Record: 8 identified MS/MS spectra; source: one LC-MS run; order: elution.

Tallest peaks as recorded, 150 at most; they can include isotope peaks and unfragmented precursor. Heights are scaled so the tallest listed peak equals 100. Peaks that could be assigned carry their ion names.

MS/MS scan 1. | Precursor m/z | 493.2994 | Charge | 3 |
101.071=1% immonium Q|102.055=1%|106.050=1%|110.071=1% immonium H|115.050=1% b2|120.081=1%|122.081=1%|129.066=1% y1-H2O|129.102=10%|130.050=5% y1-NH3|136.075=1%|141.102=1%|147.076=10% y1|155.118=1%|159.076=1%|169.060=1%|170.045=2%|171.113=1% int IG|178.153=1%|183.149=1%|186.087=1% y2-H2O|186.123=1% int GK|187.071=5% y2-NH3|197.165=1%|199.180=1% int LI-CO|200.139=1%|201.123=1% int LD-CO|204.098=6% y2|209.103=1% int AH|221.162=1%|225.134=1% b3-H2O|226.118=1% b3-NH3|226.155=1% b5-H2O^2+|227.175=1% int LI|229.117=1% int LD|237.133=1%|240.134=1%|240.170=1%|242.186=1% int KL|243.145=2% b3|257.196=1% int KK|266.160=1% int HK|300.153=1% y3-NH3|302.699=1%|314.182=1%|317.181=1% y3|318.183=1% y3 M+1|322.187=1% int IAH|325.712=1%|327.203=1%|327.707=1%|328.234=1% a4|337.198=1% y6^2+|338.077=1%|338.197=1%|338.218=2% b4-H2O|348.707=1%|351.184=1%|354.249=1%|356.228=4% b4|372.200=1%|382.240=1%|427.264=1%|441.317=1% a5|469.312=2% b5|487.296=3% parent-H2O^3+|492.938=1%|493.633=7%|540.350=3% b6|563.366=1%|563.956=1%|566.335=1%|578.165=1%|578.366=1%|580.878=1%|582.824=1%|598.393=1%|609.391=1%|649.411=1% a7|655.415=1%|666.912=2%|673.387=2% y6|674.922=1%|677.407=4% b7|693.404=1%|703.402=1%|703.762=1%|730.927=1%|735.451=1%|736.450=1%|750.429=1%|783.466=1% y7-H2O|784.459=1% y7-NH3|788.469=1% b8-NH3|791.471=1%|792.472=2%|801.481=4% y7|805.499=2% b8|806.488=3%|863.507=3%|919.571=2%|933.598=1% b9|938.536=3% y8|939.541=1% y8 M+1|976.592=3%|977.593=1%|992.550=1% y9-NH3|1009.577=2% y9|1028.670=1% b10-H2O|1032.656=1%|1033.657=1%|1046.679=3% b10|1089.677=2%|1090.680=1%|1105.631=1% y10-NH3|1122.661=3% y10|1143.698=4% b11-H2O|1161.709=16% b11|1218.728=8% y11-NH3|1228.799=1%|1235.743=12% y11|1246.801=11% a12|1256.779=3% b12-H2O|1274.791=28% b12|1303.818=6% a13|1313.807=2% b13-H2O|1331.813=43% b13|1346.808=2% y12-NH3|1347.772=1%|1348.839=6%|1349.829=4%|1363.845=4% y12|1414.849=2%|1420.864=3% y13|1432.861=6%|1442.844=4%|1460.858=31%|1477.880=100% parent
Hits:
1) GGKLIAHKKLDIGQ	near certain
Molecular formula: C66H116N20O18; Error: -0.9 ppm; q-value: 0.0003

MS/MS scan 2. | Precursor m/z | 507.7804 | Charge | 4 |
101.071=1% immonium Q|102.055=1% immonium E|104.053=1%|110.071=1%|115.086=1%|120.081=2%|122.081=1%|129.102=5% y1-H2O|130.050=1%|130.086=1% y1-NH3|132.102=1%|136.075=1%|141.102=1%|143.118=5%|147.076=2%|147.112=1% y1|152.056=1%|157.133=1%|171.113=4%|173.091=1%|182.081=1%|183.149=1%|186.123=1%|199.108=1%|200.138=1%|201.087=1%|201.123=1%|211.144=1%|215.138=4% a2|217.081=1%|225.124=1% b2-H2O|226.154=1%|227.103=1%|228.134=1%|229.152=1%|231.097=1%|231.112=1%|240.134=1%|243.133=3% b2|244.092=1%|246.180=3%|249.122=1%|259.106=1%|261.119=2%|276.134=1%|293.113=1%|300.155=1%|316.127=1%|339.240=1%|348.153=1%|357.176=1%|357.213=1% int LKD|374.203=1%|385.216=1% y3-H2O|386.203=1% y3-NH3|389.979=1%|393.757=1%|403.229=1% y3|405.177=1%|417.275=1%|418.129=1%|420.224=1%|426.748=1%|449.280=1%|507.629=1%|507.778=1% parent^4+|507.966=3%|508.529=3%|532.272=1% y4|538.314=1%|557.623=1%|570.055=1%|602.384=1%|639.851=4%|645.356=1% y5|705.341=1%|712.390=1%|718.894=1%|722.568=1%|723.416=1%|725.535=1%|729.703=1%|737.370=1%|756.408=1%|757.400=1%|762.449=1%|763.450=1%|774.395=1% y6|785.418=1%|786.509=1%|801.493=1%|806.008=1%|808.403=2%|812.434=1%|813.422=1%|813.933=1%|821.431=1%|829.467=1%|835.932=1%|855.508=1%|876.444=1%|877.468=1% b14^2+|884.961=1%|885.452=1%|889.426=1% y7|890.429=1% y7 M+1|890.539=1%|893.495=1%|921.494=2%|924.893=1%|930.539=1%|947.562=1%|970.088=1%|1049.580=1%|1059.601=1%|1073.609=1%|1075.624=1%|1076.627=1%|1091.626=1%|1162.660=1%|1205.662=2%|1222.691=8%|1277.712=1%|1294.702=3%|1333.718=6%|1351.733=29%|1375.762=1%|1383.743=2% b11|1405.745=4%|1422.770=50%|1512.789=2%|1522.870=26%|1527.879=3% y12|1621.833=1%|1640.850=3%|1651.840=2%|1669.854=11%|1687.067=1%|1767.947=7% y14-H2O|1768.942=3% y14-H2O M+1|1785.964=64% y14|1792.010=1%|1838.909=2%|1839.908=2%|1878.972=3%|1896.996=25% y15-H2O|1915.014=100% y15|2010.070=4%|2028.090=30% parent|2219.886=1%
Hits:
1) LEEEIRKLKDELEQQK	very likely
Molecular formula: C87H150N24O31; Error: +1.3 ppm; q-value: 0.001
Likely interfering peptide: VAEFQGKFKILNQ/3 at m/z 507.95, with y1 147.076, b2 171.113, y2 261.119, b3 300.155, y3 374.203, y6 762.449, y7 890.539, y8 947.562, y9 1075.624, y10 1222.691, y11 1351.733, b12 1375.762, y12 1422.770

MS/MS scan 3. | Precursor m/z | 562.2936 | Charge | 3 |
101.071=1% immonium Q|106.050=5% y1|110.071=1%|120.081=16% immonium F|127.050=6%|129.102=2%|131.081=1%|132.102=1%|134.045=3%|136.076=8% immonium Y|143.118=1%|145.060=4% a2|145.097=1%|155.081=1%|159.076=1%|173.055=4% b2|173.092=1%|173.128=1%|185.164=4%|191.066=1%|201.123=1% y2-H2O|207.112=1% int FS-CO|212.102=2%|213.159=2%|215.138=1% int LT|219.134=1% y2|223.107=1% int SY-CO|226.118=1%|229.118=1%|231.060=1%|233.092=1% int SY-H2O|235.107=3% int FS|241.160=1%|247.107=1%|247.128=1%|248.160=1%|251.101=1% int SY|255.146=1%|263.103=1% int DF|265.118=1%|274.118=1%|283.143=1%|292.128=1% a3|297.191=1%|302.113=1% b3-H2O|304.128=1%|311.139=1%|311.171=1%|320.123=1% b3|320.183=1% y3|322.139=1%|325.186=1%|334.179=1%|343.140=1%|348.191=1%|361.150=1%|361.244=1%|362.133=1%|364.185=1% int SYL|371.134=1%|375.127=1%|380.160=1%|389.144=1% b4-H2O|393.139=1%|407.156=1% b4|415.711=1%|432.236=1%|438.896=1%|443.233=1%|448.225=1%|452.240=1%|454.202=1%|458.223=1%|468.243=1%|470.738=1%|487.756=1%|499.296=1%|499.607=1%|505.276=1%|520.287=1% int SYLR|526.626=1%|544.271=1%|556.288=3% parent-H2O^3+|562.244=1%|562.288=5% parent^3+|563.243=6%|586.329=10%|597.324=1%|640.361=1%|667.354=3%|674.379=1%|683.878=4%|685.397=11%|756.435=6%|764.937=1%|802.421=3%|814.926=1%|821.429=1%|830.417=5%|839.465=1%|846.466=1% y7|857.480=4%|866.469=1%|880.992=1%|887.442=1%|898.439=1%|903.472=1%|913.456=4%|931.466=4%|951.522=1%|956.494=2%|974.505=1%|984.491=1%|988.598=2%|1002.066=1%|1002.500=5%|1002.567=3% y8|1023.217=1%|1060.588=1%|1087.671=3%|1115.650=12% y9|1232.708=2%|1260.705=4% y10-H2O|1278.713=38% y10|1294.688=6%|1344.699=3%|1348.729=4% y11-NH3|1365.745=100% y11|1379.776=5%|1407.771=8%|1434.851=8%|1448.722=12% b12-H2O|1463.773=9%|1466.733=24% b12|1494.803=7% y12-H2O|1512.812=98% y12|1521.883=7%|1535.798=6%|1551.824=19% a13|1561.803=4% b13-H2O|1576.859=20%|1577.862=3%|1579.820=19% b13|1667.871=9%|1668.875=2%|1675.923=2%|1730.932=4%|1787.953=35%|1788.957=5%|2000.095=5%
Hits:
1) GDFSYLRQERLTIS	near certain
Molecular formula: C74H117N21O24; Error: +0.6 ppm; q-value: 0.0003

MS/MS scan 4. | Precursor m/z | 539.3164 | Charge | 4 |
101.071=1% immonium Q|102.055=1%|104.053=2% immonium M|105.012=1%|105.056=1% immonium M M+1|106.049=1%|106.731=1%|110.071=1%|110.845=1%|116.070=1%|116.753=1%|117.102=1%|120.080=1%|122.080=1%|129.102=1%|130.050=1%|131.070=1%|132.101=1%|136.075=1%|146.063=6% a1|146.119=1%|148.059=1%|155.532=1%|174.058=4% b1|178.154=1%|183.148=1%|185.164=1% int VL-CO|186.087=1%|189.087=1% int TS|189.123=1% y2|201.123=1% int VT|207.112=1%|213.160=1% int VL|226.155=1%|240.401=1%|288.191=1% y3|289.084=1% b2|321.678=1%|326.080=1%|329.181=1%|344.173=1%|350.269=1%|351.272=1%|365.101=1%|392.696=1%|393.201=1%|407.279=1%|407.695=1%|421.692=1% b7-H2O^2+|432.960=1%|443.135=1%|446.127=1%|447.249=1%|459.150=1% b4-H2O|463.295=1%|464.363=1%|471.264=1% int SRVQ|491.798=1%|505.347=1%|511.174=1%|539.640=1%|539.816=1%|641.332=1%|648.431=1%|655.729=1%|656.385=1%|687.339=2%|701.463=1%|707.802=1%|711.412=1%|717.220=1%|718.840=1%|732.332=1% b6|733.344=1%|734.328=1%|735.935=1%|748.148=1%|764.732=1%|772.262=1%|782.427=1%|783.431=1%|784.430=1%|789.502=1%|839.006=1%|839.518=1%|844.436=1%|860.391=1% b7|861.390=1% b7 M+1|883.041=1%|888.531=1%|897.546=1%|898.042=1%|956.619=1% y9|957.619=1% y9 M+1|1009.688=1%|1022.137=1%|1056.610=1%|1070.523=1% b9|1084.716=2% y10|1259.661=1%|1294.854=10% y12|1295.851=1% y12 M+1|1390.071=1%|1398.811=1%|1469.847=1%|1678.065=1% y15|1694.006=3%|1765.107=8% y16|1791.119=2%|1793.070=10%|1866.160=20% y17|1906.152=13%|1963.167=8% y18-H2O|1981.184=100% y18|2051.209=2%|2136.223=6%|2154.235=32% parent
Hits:
1) [+42.0106]-MDTSRVQPIKLARVTKVLG	very likely
Molecular formula: C94H168N28O27S; Error: +0.5 ppm; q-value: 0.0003

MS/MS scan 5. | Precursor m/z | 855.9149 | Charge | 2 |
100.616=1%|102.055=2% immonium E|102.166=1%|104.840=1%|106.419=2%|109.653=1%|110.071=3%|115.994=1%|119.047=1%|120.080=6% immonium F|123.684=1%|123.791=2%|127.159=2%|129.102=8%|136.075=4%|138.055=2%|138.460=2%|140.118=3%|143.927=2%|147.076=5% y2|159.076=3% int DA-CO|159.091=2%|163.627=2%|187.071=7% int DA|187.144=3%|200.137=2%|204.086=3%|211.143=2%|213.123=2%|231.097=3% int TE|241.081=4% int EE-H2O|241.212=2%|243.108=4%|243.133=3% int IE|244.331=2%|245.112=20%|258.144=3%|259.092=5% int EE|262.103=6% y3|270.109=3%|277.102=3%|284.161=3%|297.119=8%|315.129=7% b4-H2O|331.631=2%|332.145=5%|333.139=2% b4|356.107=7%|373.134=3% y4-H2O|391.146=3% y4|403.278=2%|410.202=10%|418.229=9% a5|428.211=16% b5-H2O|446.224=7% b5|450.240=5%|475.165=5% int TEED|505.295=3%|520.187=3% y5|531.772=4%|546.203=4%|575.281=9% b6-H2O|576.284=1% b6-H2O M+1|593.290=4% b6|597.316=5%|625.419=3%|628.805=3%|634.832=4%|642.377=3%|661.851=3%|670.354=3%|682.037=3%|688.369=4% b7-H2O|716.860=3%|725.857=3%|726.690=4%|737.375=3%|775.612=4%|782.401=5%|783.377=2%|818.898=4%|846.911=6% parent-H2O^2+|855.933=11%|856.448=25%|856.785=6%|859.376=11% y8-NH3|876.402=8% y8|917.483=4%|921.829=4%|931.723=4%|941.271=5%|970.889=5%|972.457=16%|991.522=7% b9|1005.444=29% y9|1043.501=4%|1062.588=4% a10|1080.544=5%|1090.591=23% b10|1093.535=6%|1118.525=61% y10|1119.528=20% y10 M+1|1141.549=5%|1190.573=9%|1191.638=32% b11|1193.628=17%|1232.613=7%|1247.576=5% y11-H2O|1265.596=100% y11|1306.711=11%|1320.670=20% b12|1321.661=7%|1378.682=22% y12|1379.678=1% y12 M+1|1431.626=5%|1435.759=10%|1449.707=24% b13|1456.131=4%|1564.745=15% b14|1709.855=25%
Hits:
1) GSSTLFIERVTEEDAG	near certain
Molecular formula: C72H115N19O29; Error: +2.6 ppm; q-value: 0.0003

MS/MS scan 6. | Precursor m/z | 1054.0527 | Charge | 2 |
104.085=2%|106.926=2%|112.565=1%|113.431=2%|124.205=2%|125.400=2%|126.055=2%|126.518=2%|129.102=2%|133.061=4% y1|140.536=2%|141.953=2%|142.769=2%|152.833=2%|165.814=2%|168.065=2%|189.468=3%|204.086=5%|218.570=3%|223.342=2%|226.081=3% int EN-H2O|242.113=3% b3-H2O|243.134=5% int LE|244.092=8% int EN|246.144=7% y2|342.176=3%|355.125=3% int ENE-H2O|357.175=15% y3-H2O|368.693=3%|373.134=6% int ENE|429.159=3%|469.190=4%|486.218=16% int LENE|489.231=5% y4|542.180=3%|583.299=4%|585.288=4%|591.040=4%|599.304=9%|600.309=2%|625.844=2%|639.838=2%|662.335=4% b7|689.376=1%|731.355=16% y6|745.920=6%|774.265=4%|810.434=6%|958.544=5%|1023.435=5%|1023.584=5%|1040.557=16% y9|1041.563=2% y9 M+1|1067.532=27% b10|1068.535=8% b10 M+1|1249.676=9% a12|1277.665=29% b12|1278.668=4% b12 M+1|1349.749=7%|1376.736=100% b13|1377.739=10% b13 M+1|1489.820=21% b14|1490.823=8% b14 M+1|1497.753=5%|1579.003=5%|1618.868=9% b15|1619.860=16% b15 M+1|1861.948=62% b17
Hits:
1) TSATTSLKYNPLVLENELN	very likely
Molecular formula: C92H151N23O33; Error: +3.0 ppm; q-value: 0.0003

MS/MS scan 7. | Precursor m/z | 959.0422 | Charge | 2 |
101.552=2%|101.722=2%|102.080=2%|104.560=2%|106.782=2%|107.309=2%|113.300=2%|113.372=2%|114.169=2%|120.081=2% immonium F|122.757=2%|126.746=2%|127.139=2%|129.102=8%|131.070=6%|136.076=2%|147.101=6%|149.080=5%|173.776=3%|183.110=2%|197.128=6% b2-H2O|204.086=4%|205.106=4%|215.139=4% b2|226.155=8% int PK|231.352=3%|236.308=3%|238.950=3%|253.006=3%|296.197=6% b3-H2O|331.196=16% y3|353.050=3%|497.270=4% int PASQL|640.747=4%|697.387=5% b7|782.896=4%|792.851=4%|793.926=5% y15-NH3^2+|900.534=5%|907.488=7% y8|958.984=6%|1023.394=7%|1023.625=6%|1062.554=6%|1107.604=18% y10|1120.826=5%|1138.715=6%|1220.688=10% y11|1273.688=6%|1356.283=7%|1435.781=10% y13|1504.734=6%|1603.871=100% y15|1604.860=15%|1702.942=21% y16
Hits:
1) ITVPASQLTVSQFTLPKS	very likely
Molecular formula: C87H145N21O27; Error: +4.2 ppm; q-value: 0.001

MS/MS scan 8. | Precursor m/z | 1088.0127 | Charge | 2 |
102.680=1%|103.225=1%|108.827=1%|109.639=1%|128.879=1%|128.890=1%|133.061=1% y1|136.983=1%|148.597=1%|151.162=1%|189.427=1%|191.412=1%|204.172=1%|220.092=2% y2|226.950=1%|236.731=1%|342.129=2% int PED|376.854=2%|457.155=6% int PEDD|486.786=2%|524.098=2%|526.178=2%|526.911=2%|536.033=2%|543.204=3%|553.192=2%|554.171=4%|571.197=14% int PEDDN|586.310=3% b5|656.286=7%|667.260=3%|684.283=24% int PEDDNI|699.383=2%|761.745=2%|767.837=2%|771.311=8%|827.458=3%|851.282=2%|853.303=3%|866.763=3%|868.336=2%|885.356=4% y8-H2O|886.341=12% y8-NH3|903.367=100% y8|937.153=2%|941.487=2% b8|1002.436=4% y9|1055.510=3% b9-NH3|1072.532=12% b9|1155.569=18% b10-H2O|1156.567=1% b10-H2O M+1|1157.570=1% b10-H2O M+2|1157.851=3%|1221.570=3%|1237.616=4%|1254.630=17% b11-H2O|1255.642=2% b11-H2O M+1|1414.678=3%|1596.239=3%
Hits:
1) LELTELQNMTVPEDDNISN	near certain
Molecular formula: C90H147N23O37S; Error: +2.7 ppm; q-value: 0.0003

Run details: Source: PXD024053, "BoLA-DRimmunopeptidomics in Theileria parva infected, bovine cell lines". Material from Bos taurus was analysed. Cell lysis, BoLA-I depletion then BoLA-DR immunoaffinity capture (ILA-21), acid elution, RP-HPLC fractionation with odd/even pooling; nanoLC-MS/MS on PepMap C18, HCD top20 on Orbitrap Fusion Lumos or Q Exactive HF-X. These peptides were analyzed without prior protease digestion.